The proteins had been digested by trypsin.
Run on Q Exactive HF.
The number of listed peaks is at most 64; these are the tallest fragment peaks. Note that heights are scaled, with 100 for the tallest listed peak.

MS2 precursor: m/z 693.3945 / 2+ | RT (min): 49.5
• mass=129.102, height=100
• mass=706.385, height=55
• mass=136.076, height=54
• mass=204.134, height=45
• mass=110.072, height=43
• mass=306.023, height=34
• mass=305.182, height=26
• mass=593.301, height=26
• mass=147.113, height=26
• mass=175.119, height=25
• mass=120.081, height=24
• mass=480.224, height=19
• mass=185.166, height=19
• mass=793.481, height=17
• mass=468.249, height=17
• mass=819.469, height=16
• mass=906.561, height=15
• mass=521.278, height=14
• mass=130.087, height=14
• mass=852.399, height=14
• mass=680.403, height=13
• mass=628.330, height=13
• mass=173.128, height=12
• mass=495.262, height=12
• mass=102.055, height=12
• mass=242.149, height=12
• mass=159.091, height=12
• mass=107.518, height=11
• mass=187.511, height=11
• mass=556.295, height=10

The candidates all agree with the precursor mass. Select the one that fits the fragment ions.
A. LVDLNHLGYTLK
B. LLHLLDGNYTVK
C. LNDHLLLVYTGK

The peptide is LNDHLLLVYTGK (C). Matching the b and y ions to the spectrum gives 1 for A, 1 for B and 11 for C.

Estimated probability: 0.99
Peak labels: imm(H) 110.072; y1-H2O 129.102; y1-NH3 130.087; imm(Y) 136.076; y1 147.113; y2 204.134; y3 305.182; y4 468.249; b4 480.224; b5 593.301; y11-NH3++ 628.330; y6 680.403; b6 706.385; y7 793.481; b7 819.469; y8 906.561